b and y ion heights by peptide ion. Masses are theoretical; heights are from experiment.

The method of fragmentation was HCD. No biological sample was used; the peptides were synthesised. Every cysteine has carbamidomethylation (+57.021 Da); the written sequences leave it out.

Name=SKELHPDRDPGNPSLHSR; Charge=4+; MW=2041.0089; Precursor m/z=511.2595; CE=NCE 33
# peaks
173.092: 71 [b3^2], 175.119: 179 [y1]
200.109: 142 [y3^2], 216.134: 240 [b2]
262.151: 176 [y2], 345.177: 127 [b3]
348.693: 450 [y6^2], 399.210: 511 [y3]
405.714: 63 [y7^2], 449.553: 165 [b12^3]
458.261: 80 [b4], 482.752: 85 [y9^2]
483.239: 260 [y13^3], 510.915: 147 [b14^3]
512.294: 480 [y4], 528.926: 471 [y14^3]
539.767: 93 [b9^2], 540.265: 49 [y10^2]
566.620: 85 [y15^3], 595.320: 238 [b5]
599.326: 228 [y5], 609.635: 209 [y16^3]
618.316: 57 [y11^2], 652.333: 116 [y17^3]
673.826: 799 [b12^2], 675.829: 82 [y12^2]
696.379: 318 [y6], 724.355: 999 [y13^2]
765.868: 112 [b14^2], 792.885: 47 [y14^2]
822.410: 77 [b15^2], 867.443: 69 [y8]
964.496: 112 [y9]
END

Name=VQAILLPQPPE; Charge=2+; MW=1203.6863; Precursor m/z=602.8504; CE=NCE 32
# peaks
148.060: 6 [y1], 228.134: 75 [b2]
245.113: 274 [y2], 299.171: 95 [b3]
342.166: 999 [y3], 412.255: 100 [b4]
525.340: 107 [b5], 567.277: 40 [y5]
638.424: 60 [b6], 680.361: 46 [y6]
735.476: 6 [b7], 863.535: 13 [b8]
END

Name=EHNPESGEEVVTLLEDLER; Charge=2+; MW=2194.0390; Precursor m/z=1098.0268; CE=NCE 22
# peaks
175.119: 103 [y1], 267.109: 490 [b2]
381.152: 748 [b3], 417.246: 185 [y3]
661.315: 150 [y5], 887.483: 107 [y7]
907.955: 106 [y16^2], 964.976: 658 [y17^2]
988.531: 440 [y8], 1033.505: 350 [y18^2]
1087.599: 170 [y9], 1108.454: 168 [b10]
1207.523: 135 [b11], 1501.774: 144 [y13]
1814.902: 999 [y16], 1928.945: 153 [y17]
END

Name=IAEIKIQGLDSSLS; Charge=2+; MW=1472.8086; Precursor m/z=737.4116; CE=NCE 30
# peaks
106.050: 74 [y1], 185.128: 999 [b2]
219.134: 566 [y2], 306.166: 44 [y3]
314.171: 913 [b3], 393.198: 68 [y4]
427.255: 441 [b4], 427.261: 441 [b8^2]
483.803: 80 [b9^2], 508.225: 46 [y5]
541.316: 442 [b10^2], 555.350: 134 [b5]
584.832: 155 [b11^2], 628.348: 52 [b12^2]
668.434: 416 [b6], 678.330: 69 [y7]
796.493: 465 [b7], 806.389: 52 [y8]
853.514: 161 [b8], 966.598: 340 [b9]
1047.568: 178 [y10], 1081.625: 178 [b10]
1160.652: 109 [y11], 1168.657: 98 [b11]
1255.689: 321 [b12], 1289.695: 127 [y12]
1360.732: 58 [y13]
END

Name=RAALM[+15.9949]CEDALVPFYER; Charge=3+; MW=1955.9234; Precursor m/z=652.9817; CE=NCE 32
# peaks
175.119: 251 [y1], 280.155: 32 [b5^2]
356.177: 155 [y5^2], 412.267: 67 [b4]
424.691: 20 [b7^2], 467.225: 85 [y3]
482.205: 125 [b8^2], 517.723: 93 [b9^2]
559.302: 134 [b5], 574.265: 24 [b10^2]
614.293: 88 [y4], 711.346: 999 [y5]
719.333: 45 [b6], 810.414: 147 [y6]
923.499: 96 [y7], 963.402: 133 [b8]
994.536: 56 [y8], 1034.439: 296 [b9]
1109.563: 44 [y9], 1147.523: 205 [b10]
1246.592: 26 [b11]
END

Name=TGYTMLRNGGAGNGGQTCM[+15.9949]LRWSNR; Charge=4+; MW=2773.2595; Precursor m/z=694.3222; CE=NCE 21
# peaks
159.076: 223 [b2], 175.119: 28 [y1]
322.140: 284 [b3], 412.210: 55 [b7^2]
423.187: 129 [b4], 494.563: 45 [y12^3]
526.253: 86 [b10^2], 532.577: 70 [y13^3]
551.584: 73 [y14^3], 554.228: 57 [b5]
561.772: 121 [b11^2], 562.273: 77 [y4]
575.263: 81 [y15^3], 590.282: 83 [b12^2]
647.304: 137 [b13^2], 667.312: 101 [b6]
675.815: 68 [b14^2], 684.319: 85 [y10^2]
703.326: 256 [y19^3], 704.325: 123 [b15^2]
712.830: 111 [y11^2], 738.338: 41 [b21^3]
741.020: 497 [y20^3], 741.340: 862 [y12^2]
784.700: 484 [y21^3], 798.362: 236 [y13^2]
818.383: 999 [y22^3], 823.413: 41 [b7]
826.873: 383 [y14^2], 862.391: 95 [y15^2]
867.390: 114 [b24^3], 872.737: 248 [y23^3]
890.902: 65 [y16^2], 891.745: 73 [y24^3]
919.413: 97 [y17^2], 1122.536: 60 [b11]
END

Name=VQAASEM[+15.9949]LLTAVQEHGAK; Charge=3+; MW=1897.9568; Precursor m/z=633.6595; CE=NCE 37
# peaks
147.113: 109 [y1], 218.150: 36 [y2]
228.134: 576 [b2], 271.140: 28 [y5^2]
275.171: 153 [y3], 299.171: 167 [b3]
384.704: 52 [y7^2], 412.230: 473 [y4]
470.746: 41 [y9^2], 541.273: 172 [y5]
586.283: 28 [b6], 669.331: 295 [y6]
733.319: 48 [b7], 768.400: 362 [y7]
836.422: 36 [y16^2], 839.437: 447 [y8]
940.485: 999 [y9], 1053.569: 419 [y10]
1166.653: 245 [y11]
END

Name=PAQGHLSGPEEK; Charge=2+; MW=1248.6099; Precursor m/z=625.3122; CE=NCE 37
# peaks
147.113: 426 [y1], 169.097: 435 [b2]
276.155: 510 [y2], 297.156: 316 [b3]
354.177: 124 [b4], 374.690: 93 [b8^2]
380.198: 10 [y7^2], 405.198: 49 [y3]
423.217: 66 [b9^2], 448.727: 133 [y8^2]
477.238: 75 [y9^2], 487.738: 64 [b10^2]
491.236: 487 [b5], 502.251: 333 [y4]
541.267: 158 [y10^2], 552.259: 12 [b11^2]
559.272: 612 [y5], 576.786: 216 [y11^2]
604.320: 318 [b6], 646.304: 999 [y6]
691.352: 137 [b7], 748.374: 219 [b8]
759.388: 548 [y7], 845.426: 24 [b9]
896.447: 235 [y8], 953.469: 424 [y9]
974.469: 147 [b10], 1081.527: 97 [y10]
1103.512: 52 [b11], 1152.564: 142 [y11]
END

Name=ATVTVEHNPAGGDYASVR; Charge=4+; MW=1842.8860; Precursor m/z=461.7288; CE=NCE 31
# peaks
173.092: 422 [b2], 175.119: 429 [y1]
274.187: 90 [y2], 298.164: 54 [y5^2]
361.219: 303 [y3], 426.714: 61 [b8^2]
432.257: 999 [y4], 496.743: 58 [y10^2]
595.320: 383 [y5], 710.347: 134 [y6]
767.368: 85 [y7], 824.390: 418 [y8]
852.421: 110 [b8], 895.427: 64 [y9]
992.480: 215 [y10], 1106.522: 57 [y11]
END

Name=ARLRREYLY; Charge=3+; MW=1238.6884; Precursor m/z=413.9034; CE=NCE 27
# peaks
182.081: 999 [y1], 228.146: 31 [b2]
295.165: 130 [y2], 327.220: 392 [b5^2]
391.741: 136 [b6^2], 473.272: 194 [b7^2]
506.782: 276 [y7^2], 529.815: 336 [b8^2]
END

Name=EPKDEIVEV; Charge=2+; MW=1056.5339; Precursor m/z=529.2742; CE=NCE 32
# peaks
118.086: 194 [y1], 247.129: 54 [y2]
406.213: 17 [b7^2], 599.267: 35 [b5]
712.351: 118 [b6], 811.420: 82 [b7]
831.446: 999 [y7], 940.462: 44 [b8]
END

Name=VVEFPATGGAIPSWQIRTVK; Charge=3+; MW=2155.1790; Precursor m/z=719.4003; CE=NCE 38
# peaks
147.113: 161 [y1], 159.090: 95 [immonium W]
199.144: 753 [b2], 328.187: 441 [b3]
465.780: 23 [y7^2], 503.330: 61 [y4]
557.822: 170 [y9^2], 616.414: 46 [y5]
706.904: 25 [y13^2], 744.473: 63 [y6]
792.946: 30 [y15^2], 841.473: 82 [y16^2]
930.552: 35 [y7], 1017.584: 78 [y8]
1114.637: 999 [y9], 1227.721: 116 [y10]
1298.758: 43 [y11], 1355.779: 43 [y12]
1412.801: 100 [y13], 1513.849: 91 [y14]
1584.886: 36 [y15]
END